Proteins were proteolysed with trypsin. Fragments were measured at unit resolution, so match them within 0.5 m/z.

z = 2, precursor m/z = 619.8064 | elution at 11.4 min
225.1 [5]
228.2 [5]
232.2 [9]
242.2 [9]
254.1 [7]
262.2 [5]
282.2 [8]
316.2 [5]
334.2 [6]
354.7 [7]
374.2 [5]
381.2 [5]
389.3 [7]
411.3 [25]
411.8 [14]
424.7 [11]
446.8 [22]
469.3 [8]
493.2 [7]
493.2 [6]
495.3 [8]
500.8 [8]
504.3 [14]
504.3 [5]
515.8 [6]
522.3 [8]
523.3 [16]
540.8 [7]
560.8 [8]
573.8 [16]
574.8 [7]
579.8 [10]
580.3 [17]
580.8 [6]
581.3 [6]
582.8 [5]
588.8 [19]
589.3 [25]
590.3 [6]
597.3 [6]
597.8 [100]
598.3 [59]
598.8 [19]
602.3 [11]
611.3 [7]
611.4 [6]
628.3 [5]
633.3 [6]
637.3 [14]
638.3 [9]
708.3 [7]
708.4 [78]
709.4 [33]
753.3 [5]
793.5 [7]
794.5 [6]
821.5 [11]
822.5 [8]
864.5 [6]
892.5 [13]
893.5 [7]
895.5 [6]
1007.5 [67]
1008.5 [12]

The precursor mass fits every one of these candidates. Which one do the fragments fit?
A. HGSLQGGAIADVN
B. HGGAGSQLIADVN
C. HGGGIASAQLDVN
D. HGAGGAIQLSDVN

Candidate A. b and y ions matched in the spectrum: 14 for A, 9 for B, 7 for C and 6 for D.

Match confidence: 99%
What each peak is:
708.4,b8+
1007.5,b11+
709.4,b8+ isotope
411.3,b9++
446.8,b10++
580.3,b6+
523.3,b5+
504.3,b11++
637.3,b7+
892.5,b10+
1008.5,b11+ isotope
821.5,b9+
602.3,y6+
232.2,y2+
282.2,b3+
495.3,a5+
793.5,a9+
893.5,b10+ isotope
254.1,a3+
864.5,a10+